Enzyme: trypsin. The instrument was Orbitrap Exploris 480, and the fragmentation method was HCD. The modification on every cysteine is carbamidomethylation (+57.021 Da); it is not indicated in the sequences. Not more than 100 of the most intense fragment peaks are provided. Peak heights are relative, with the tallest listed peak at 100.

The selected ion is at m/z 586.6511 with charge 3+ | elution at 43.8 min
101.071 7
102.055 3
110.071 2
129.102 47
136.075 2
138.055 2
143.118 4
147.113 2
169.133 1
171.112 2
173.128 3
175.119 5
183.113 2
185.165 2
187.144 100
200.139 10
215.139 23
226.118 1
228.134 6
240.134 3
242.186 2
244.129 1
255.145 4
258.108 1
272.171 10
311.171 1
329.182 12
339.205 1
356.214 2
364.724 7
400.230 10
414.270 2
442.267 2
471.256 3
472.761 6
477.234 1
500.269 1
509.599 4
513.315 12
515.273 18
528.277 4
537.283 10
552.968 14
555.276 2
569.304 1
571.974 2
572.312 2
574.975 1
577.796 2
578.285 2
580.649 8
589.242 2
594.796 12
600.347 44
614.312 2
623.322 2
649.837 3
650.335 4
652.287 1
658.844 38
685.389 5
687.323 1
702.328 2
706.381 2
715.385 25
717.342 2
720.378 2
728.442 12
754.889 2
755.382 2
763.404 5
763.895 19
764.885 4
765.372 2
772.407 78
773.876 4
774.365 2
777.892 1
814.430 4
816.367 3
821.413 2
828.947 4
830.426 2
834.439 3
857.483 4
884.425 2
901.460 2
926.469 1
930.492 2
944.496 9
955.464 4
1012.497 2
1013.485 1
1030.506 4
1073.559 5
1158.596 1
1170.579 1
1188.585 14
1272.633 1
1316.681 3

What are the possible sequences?
TLNLKDESEKSIQPR
Estimated probability: 0.99

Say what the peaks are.
ion	m/z
a2	187.144
y13++	772.407
y5	600.347
y11++	658.844
y12++	715.385
b2	215.139
y13-NH3++	763.895
y13+++	515.273
y10	1188.585
y14+++	552.968
y6	728.442
b3	329.182
y10++	594.796
y4	513.315
y2	272.171
int. LN-CO	200.139
y3	400.230
y9++	537.283
parent-H2O+++	580.649
y6++	364.724
immonium Q	101.071
int. LN	228.134
y8++	472.761
y13-H2O++	763.404
y9	1073.559
b6	685.389
y1	175.119
y14++	828.947
y9-H2O++	528.277
y7	857.483
y2-NH3	255.145
b9	1030.506
y11-NH3++	650.335
b7	814.430
immonium E	102.055
y11	1316.681
y11-H2O++	649.837
int. NLKD	471.256
b4	442.267
b11++	623.322
int. LK	242.186
y6-NH3++	356.214
y12-H2O++	706.381
b8	901.460
b11-H2O++	614.312
b9-H2O	1012.497
a4	414.270
b9-NH3	1013.485
int. KD	244.129
int. QP	226.118
b3-H2O	311.171
int. IQP	339.205
y10-H2O	1170.579
b10	1158.596